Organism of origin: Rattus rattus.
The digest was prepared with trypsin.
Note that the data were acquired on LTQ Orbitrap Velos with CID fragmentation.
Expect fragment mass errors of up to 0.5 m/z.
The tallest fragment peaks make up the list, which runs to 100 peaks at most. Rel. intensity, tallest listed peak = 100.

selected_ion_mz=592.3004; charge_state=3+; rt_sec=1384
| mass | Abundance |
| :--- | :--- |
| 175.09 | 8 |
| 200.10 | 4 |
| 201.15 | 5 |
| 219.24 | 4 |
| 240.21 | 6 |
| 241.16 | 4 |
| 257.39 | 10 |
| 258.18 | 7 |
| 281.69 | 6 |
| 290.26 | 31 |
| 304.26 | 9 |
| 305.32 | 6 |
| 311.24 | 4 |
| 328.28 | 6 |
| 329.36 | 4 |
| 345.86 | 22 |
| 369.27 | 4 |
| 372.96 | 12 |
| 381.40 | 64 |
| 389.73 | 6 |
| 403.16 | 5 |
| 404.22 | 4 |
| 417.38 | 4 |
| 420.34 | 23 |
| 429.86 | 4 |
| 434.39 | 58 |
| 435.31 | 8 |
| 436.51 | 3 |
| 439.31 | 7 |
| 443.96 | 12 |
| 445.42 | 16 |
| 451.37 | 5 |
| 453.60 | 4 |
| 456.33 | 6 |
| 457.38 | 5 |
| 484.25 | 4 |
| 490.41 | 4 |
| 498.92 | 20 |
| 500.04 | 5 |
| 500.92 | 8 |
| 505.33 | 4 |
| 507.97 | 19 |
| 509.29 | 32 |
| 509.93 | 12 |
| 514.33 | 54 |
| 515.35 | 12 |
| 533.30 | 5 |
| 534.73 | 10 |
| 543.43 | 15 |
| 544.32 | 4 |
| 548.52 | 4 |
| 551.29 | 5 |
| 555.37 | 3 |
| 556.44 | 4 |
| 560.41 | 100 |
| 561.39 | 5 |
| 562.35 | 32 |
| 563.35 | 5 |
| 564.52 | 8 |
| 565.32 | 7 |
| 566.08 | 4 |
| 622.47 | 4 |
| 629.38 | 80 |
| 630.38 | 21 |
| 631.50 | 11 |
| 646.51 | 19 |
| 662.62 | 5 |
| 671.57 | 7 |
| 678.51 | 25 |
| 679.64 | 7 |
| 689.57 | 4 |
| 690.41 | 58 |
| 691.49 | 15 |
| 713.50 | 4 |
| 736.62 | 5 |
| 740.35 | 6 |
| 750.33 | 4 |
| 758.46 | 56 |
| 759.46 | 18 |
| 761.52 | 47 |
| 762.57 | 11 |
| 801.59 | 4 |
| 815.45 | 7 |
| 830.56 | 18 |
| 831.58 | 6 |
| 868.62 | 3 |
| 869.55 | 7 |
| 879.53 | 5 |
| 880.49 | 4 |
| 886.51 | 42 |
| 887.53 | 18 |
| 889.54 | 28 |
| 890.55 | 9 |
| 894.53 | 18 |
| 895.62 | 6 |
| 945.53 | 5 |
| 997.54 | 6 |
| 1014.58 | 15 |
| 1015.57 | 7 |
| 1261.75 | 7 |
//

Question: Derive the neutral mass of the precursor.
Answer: Mass (neutral) 1773.879 Da, computed as (m/z − 1.00728) × 3.

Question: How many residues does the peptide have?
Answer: The peptide is 12 residues long.

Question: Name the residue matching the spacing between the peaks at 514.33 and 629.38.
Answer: Here the gap is 115.05, a match for aspartate (D) with its residue mass of 115.03.

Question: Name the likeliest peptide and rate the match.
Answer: [iTRAQ8plex]-EQQAQQEDPIER
How sure: firm, 99%

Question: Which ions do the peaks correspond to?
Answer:
175.09: y(1)
304.26: y(2)
417.38: y(3)
514.33: y(4)
629.38: y(5)
758.46: y(6)
886.51: y(7)
443.96: y(7)++
1014.58: y(8)
507.97: y(8)++
543.43: y(9)++
434.39: b(1)
562.35: b(2)
690.41: b(3)
345.86: b(3)++
761.52: b(4)
381.40: b(4)++
889.54: b(5)
445.42: b(5)++
509.29: b(6)++
1261.75: b(8)
997.54: y(8)-NH3
498.92: y(8)-H2O++
435.31: b(1) isotope
515.35: y(4) isotope
563.35: b(2) isotope
630.38: y(5) isotope
691.49: b(3) isotope
759.46: y(6) isotope
762.57: b(4) isotope
887.53: y(7) isotope
890.55: b(5) isotope
1015.57: y(8) isotope